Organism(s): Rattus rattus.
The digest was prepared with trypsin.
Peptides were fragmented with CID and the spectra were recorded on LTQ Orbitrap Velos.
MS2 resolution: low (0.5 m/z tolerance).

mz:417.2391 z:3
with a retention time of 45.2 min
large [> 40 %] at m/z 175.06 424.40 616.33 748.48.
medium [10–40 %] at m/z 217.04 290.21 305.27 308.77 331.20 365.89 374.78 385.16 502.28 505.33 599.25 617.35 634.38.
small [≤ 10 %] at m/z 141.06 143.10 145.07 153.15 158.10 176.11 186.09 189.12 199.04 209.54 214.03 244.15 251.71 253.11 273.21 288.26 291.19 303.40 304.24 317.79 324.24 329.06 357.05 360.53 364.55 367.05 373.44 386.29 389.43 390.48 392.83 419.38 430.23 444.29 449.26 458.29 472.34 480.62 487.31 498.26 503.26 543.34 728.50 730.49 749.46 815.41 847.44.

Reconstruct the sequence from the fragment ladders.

The precursor ion at m/z 417.2391 carries charge 3+, so its neutral mass is 1248.695 Da.

y ions: C-terminus first, starting mass water plus a proton (19.018):
y1 175.06: +156.04 = R
y2 290.21: +115.15 = D
y4 502.28: +212.07 = possibly D + P, or L/I + V (order not shown)
y5 616.33: +114.05 = N
From the final y ion to the whole peptide (MH+): 633.37 = an open gap

b series, reading in from the N-terminus, initial value a proton (1.007):
b2 505.33: +504.32 = possibly A + E, or L/I + S, or T + V, after taking off the terminal +304.21 (order not shown)
b3 634.38: +129.05 = E
b4 748.48: +114.10 = N
b5 847.44: +98.96 = V
MH+ less water exceeds the last b ion by 384.25, corresponding to an open gap

The complement of y 290.21 lies 113.06 from b 847.44: L/I

Together the steps give [gap 504.32]ENVLDR, with each open stretch written as its mass. L is written for L/I.

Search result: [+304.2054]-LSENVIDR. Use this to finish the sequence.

- [+304.2054]-LS: calculated 504.321, observed 504.32
Its calculated mass is 1248.698 Da, and the precursor gives 1248.695.

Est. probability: 99%
Matched peaks: 175.06 is y1 +R; 290.21 is y2 +D; 502.28 is y4 +VI; 251.71 is y4++; 616.33 is y5 +N; 308.77 is y5++; 505.33 is b2 +[+304.2054]-LS; 634.38 is b3 +E; 748.48 is b4 +N; 374.78 is b4++; 847.44 is b5 +V; 424.40 is b5++; 158.10 is y1-NH3; 385.16 is y3-H2O; 487.31 is b2-H2O; 365.89 is b4-H2O++; 503.26 is y4 isotope; 617.35 is y5 isotope; 749.46 is b4 isotope